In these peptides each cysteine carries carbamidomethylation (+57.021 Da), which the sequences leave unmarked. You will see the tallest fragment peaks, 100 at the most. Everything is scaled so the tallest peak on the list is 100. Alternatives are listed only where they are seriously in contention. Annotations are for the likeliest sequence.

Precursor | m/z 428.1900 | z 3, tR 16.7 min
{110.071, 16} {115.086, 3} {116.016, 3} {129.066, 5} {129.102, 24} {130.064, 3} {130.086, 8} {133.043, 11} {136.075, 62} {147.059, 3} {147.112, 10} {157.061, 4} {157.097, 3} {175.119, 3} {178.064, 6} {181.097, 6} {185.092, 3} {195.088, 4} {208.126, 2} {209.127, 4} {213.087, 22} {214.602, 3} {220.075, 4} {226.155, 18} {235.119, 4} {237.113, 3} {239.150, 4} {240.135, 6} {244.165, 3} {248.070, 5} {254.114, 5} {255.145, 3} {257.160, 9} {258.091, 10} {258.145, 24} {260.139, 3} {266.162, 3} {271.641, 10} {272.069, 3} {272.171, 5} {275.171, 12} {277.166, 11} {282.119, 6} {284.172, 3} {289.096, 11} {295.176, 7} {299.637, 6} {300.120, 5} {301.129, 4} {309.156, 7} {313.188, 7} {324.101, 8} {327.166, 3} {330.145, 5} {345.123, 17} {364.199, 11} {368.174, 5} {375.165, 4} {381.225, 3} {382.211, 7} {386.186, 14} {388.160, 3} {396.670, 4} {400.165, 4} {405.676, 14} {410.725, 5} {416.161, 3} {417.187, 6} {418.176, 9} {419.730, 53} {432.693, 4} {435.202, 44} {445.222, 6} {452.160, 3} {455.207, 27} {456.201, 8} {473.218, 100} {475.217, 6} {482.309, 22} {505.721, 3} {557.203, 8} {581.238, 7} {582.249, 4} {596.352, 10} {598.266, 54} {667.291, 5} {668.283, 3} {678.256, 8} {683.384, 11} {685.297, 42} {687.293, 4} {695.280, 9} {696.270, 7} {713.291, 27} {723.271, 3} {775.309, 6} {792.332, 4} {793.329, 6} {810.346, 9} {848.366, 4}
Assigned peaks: 147.112 = y1 +K, 275.171 = y2 +Q, 435.202 = y3 +C, 598.266 = y4 +Y, 299.637 = y4++, 713.291 = y5 +D, 810.346 = y6 +P, 405.676 = y6++, 226.155 = b2 +KP, 386.186 = b3 +C, 473.218 = b4 +S, 237.113 = b4++, 685.297 = b6 +PD, 848.366 = b7 +Y, 129.102 = y1-H2O, 130.086 = y1-NH3, 257.160 = y2-H2O, 258.145 = y2-NH3, 418.176 = y3-NH3, 581.238 = y4-NH3, 695.280 = y5-H2O, 696.270 = y5-NH3, 792.332 = y6-H2O, 396.670 = y6-H2O++, 209.127 = b2-NH3, 368.174 = b3-H2O, 455.207 = b4-H2O, 667.291 = b6-H2O, 445.222 = a4, 157.097 = int. SP-CO, 185.092 = int. SP, 213.087 = int. PD, 220.075 = int. CS-CO, 248.070 = int. CS, 258.091 = int. PC, 289.096 = int. CQ, 300.120 = int. SPD, 324.101 = int. YC, 345.123 = int. PCS, 452.160 = int. YCQ, 557.203 = int. PCSPD, 133.043 = imm. C(cam), 136.075 = imm. Y
Top hit: KPCSPDYCQK (firm)
Intensity explained: 65%
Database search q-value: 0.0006

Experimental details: Taxon: Lepeophtheirus salmonis. The study characterises major vault protein paralogues in the salmon louse and their expression across tissues. A single gel band at about 100 kDa from cement of adult female lice was analysed by proteomics to identify the protein. Sample details: material: cement (egg string material); time: adult female; extract: SDS-PAGE gel band at 100 kDa. Enzyme used for proteolysis: trypsin. MS instrument: Orbitrap Eclipse | fragmentation: HCD.